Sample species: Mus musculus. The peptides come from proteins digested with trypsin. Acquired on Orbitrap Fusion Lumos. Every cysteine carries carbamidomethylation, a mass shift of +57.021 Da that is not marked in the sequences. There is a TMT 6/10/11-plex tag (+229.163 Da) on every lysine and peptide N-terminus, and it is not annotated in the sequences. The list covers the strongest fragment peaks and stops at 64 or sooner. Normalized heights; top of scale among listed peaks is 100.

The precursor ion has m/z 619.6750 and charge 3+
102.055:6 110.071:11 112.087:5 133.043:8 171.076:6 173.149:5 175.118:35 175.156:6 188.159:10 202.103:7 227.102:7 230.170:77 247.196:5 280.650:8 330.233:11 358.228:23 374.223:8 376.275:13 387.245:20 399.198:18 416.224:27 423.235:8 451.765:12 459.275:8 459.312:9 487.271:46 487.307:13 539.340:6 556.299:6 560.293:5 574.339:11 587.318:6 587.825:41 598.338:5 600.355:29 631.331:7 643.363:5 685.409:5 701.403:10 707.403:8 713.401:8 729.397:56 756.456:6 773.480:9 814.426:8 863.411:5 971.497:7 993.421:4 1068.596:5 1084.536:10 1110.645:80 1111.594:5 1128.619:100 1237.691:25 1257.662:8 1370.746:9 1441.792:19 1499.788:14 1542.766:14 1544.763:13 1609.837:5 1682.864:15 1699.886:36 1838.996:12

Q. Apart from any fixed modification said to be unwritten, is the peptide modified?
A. The answer is no.

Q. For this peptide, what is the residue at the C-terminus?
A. It is arginine (R).

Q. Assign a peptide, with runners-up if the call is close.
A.
1) QELEPEEKPGSR, probability 99%

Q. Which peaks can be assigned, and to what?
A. imm E 102.055 | imm R-NH3 112.087 | y(1) 175.118 | int. EP 227.102 | tag ion 230.170 | a(1) 330.233 | b(1) 358.228 | y(5)++ 387.245 | y(4)-NH3 399.198 | y(4) 416.224 | y(6)++ 451.765 | a(2) 459.275 | int. EK-CO 459.312 | b(2) 487.271 | int. EK 487.307 | y(8)-NH3++ 556.299 | b(3) 600.355 | a(4) 701.403 | int. PEEK 713.401 | b(4) 729.397 | y(5)-NH3 756.456 | y(5) 773.480 | b(7) 1084.536 | y(8)-NH3 1111.594 | y(8) 1128.619 | y(9) 1257.662 | y(10) 1370.746 | b(8) 1441.792 | y(11) 1499.788

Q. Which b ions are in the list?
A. b1, b2, b3, b4, b7 and b8.